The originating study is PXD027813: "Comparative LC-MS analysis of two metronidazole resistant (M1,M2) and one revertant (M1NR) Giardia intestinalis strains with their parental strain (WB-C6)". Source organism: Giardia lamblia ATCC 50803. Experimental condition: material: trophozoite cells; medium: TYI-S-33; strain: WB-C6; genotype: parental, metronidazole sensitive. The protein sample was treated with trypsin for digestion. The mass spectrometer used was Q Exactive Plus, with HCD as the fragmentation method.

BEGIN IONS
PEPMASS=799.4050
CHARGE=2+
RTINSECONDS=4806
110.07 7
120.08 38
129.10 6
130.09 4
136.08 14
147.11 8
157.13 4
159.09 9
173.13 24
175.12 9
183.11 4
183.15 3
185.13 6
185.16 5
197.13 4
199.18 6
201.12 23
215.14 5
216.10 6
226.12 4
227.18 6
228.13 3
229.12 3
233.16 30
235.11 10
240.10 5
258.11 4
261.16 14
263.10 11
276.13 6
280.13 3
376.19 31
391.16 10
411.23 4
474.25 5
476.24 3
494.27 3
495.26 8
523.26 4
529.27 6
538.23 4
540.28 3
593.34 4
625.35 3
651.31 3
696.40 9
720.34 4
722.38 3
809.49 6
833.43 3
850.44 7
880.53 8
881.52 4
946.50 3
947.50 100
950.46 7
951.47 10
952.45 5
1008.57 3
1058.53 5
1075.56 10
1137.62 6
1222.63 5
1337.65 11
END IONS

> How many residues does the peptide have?
Peptide length = 14 residues.

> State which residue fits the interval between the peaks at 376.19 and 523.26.
Subtraction gives 147.07, which matches the residue mass of phenylalanine (F) (147.07).

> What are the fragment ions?
- y1 +R, 175.12
- y4 +GYV, 494.27
- y5 +V, 593.34
- y6 +E, 722.38
- y8 +GA, 850.44
- y9 +P, 947.50
- y9²⁺, 474.25
- y10 +Q, 1075.56
- y11 +F, 1222.63
- y12 +D, 1337.65
- b2 +FI, 261.16
- b3 +D, 376.19
- b4 +F, 523.26
- b5 +Q, 651.31
- y8-NH3, 833.43
- y10-NH3, 1058.53
- y10-H2O²⁺, 529.27
- a2, 233.16
- a4, 495.26
- int. ID-CO, 201.12
- int. QP, 226.12
- int. ID, 229.12
- int. DF-CO, 235.11
- int. GAE-H2O, 240.10
- int. GAE, 258.11
- int. DF, 263.10
- int. FQ, 276.13
- int. DFQ, 391.16
- imm. F, 120.08
- imm. Y, 136.08

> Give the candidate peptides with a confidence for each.
1. FIDFQPGAEVGYVR - 99%

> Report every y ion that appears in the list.
y1, y4, y5, y6, y8, y9, y10, y11 and y12.